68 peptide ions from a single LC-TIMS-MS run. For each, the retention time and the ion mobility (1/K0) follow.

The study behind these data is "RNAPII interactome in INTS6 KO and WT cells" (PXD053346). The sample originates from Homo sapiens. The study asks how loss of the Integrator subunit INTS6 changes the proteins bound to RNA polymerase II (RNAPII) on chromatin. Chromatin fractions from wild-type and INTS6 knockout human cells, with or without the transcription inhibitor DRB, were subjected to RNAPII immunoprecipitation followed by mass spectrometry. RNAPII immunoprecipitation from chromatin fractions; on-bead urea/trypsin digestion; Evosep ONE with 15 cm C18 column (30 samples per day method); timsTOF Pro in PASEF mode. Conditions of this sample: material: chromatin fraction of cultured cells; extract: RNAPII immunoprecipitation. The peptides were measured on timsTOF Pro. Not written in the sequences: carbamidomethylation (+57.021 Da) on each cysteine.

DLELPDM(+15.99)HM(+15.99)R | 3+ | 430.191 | 17.0 min | 0.712
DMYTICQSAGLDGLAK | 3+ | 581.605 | 30.3 min | 0.862
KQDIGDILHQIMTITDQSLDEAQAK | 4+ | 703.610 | 42.8 min | 0.879
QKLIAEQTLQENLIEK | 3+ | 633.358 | 25.1 min | 0.825
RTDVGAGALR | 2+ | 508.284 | 9.4 min | 0.821
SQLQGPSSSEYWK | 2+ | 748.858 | 20.0 min | 0.970
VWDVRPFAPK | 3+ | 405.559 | 24.2 min | 0.766
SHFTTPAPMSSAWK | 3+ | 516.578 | 21.4 min | 0.775
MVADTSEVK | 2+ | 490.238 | 10.2 min | 0.788
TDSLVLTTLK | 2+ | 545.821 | 26.7 min | 0.859
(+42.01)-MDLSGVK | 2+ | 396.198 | 25.1 min | 0.718
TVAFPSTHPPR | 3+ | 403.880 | 15.1 min | 0.729
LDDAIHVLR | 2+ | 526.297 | 19.1 min | 0.862
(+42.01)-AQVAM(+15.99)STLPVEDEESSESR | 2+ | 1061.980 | 26.0 min | 1.166
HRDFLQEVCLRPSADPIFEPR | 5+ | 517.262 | 29.6 min | 0.854
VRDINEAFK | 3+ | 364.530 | 13.3 min | 0.702
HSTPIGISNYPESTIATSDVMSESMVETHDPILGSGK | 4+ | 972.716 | 33.0 min | 1.082
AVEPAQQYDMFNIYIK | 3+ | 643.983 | 36.3 min | 0.865
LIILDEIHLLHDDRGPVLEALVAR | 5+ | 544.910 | 41.9 min | 0.879
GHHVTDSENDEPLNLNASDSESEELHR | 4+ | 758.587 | 16.8 min | 0.924
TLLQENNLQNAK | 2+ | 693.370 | 17.5 min | 0.954
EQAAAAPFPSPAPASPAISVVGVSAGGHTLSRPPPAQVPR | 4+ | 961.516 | 29.5 min | 1.125
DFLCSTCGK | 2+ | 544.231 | 17.4 min | 0.827
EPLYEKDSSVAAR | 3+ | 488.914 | 12.6 min | 0.798
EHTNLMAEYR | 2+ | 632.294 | 14.7 min | 0.902
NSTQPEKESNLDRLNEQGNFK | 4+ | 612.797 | 14.7 min | 0.815
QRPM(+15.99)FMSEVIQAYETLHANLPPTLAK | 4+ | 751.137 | 42.6 min | 0.946
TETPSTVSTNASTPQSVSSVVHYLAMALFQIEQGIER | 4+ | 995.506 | 43.0 min | 1.157
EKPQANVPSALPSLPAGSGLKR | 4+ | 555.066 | 22.5 min | 0.859
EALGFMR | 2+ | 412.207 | 22.4 min | 0.747
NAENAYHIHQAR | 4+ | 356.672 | 7.3 min | 0.692
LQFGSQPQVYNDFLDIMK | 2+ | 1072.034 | 42.5 min | 1.199
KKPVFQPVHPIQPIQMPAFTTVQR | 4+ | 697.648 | 28.4 min | 1.005
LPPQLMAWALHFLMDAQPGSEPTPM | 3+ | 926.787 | 43.0 min | 0.992
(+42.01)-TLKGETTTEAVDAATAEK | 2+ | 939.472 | 22.6 min | 1.093
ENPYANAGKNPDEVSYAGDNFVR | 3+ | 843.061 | 21.6 min | 0.942
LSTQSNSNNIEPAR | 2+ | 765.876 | 11.1 min | 0.946
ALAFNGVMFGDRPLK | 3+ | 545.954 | 30.7 min | 0.832
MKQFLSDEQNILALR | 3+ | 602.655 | 30.3 min | 0.816
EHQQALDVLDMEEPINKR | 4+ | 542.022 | 24.8 min | 0.834
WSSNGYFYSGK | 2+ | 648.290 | 22.0 min | 0.906
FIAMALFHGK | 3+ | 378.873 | 29.1 min | 0.735
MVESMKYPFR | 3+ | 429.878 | 20.3 min | 0.777
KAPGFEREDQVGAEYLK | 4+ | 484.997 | 18.2 min | 0.810
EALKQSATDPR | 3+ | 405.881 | 6.8 min | 0.732
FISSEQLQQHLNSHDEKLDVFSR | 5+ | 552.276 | 25.9 min | 0.841
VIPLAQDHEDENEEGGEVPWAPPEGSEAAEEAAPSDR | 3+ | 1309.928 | 28.6 min | 1.125
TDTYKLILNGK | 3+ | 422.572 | 20.6 min | 0.729
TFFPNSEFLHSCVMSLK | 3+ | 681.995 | 34.6 min | 0.843
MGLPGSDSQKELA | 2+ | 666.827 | 20.2 min | 0.933
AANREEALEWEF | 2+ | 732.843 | 32.0 min | 0.962
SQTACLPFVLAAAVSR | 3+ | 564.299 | 41.5 min | 0.851
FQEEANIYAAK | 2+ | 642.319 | 17.8 min | 0.925
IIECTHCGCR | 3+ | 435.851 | 7.0 min | 0.729
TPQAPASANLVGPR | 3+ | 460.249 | 17.5 min | 0.807
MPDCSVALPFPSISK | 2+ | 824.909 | 34.7 min | 1.037
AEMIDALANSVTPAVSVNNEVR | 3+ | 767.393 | 34.3 min | 1.005
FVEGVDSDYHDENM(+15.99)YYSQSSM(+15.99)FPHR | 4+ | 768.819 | 20.9 min | 0.938
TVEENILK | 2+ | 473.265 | 17.1 min | 0.805
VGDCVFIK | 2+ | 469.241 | 19.8 min | 0.786
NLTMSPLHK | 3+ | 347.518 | 15.2 min | 0.690
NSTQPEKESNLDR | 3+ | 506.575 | 6.6 min | 0.740
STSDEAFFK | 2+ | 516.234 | 19.3 min | 0.803
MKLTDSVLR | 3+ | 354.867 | 18.6 min | 0.714
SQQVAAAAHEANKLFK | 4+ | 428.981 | 17.8 min | 0.738
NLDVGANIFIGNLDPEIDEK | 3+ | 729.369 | 41.5 min | 0.868
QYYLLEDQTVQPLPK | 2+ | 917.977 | 30.4 min | 1.093
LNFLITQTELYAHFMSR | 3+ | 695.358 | 42.0 min | 0.918